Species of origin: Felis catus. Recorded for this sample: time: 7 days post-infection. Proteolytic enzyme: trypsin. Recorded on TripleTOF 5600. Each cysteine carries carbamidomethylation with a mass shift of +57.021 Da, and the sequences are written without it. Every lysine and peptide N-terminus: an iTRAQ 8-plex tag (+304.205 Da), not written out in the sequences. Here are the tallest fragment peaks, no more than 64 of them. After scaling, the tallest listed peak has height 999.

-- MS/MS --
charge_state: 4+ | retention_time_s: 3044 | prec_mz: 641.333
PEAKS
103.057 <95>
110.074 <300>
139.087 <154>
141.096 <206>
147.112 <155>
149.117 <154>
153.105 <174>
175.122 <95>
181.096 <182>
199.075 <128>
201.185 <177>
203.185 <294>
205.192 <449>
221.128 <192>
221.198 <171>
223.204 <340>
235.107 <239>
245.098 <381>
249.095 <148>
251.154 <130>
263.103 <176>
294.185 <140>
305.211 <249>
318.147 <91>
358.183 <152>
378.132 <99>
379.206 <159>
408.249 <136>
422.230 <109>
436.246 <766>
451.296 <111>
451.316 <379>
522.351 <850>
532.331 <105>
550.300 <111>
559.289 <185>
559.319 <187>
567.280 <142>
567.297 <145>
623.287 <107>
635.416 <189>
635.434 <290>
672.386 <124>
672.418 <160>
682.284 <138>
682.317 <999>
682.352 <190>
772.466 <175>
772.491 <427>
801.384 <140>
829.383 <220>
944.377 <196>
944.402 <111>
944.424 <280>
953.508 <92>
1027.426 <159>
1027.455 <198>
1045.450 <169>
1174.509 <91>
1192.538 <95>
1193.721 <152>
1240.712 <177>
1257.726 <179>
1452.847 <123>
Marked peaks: 451.316 [y1]; 522.351 [y2]; 635.434 [y3]; 772.491 [y4]; 1257.726 [y8]; 436.246 [b1]; 567.297 [b2]; 682.317 [b3]; 829.383 [b4]; 944.424 [b5]; 1045.450 [b6]; 1192.538 [b7]; 1193.721 [y8-CH4SO]; 1240.712 [y8-NH3]; 1027.455 [b6-H2O]; 1174.509 [b7-H2O]; 408.249 [a1]; 801.384 [a4]; 235.107 [internal DF-CO]; 263.103 [internal DF]; 379.206 [internal LQH]; 305.211 [whole tag]
Suggested sequence: MMDFDTFLPM(ox)LQHIAK (confidence 0.99)
Mods: oxidation on M10
Elemental formula: C102[13C]14H184N26[15N]2O30S3
Monoisotopic mass: 2561.3306 Da
Intensity explained: 48%
Cleavages seen: 12 of 15
Order not fixed by the main ion series: P9-Q12